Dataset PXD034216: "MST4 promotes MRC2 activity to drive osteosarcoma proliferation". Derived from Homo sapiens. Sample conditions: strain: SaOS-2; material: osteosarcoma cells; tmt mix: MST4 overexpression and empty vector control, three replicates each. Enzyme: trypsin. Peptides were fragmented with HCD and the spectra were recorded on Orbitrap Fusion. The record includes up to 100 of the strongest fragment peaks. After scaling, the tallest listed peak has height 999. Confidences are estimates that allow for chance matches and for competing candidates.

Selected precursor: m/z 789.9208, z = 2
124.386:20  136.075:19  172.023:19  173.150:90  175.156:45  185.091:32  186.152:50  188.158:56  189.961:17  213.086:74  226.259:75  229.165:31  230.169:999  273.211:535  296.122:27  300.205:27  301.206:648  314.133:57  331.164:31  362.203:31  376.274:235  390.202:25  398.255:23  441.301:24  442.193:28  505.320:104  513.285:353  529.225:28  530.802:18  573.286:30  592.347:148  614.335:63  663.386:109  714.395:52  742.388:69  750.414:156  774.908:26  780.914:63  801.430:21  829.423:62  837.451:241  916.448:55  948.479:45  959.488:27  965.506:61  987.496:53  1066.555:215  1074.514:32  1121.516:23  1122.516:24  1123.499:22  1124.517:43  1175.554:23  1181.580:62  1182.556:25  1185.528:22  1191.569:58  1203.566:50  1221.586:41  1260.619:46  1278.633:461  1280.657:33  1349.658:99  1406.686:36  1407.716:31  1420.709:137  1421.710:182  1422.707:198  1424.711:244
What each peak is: 376.274 y(1), 505.320 y(2), 592.347 y(3), 663.386 y(4), 750.414 y(5), 837.451 y(6), 965.506 y(7), 1066.555 y(8), 1181.580 y(9), 1278.633 y(10), 301.206 b(1), 398.255 b(2), 513.285 b(3), 614.335 b(4), 742.388 b(5), 829.423 b(6), 916.448 b(7), 987.496 b(8), 1074.514 b(9), 1203.566 b(10), 948.479 y(7)-17, 1260.619 y(10)-18, 273.211 a(1), 714.395 a(5), 801.430 a(6), 780.914 prec-18(2+), 185.091 int PD-28, 213.086 int PD, 296.122 int PDT-18, 314.133 int PDT, 442.193 int PDTQ, 529.225 int PDTQS, 230.169 cleaved tag
Top hit: [TMT6plex]-APDTQSSASEK[TMT6plex]
P(correct): 99%
Modified residues: a TMT 6/10/11-plex tag on the N-terminus and a TMT 6/10/11-plex tag on K11; Matched intensity: 73%; Bond coverage: 10 of 10; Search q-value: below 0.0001; Species: Homo sapiens; Precursor neutral mass: 1577.827 Da; Residues the ladder does not order: none